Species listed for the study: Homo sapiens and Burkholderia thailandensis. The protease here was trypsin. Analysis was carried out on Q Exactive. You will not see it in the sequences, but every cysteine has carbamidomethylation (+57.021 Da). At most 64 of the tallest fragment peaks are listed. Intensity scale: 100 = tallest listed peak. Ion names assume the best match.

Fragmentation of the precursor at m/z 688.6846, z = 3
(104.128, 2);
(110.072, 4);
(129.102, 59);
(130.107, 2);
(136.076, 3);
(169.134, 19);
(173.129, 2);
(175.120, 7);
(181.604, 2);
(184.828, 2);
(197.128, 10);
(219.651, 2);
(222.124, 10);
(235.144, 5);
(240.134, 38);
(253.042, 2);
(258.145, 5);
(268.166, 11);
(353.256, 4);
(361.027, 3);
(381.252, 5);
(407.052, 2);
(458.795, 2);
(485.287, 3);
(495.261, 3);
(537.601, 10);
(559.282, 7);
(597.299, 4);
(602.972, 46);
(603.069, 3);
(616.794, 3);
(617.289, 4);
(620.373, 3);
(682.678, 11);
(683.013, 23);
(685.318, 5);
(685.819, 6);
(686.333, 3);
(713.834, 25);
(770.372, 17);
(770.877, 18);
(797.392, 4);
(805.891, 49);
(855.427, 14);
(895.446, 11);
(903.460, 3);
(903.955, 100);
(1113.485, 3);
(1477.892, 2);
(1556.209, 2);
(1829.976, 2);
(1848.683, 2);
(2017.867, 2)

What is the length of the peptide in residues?
Number of residues: 18.

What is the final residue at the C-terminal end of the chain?
Arginine, i.e. R.

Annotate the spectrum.
y1 +R 175.120; y9++ 559.282; y10++ +D 616.794; y11++ +H 685.318; y12++ +G 713.834; y13++ +L 770.372; y14++ +A 805.891; y15++ +V 855.427; y16++ +P 903.955; y16+++ 602.972; b2 +EK 258.145; y14-NH3++ 797.392; y16-NH3++ 895.446; b2-H2O 240.134; b6-H2O 620.373; p-H2O+++ 682.678; p-NH3+++ 683.013; int PV-CO 169.134; int PV 197.128; int PVA 268.166; int PVAL 381.252; immonium H 110.072; y11++ isotope 685.819; y13++ isotope 770.877

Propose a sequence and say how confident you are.
EKPVALGHDEASWAQNRR
Reliability: 99%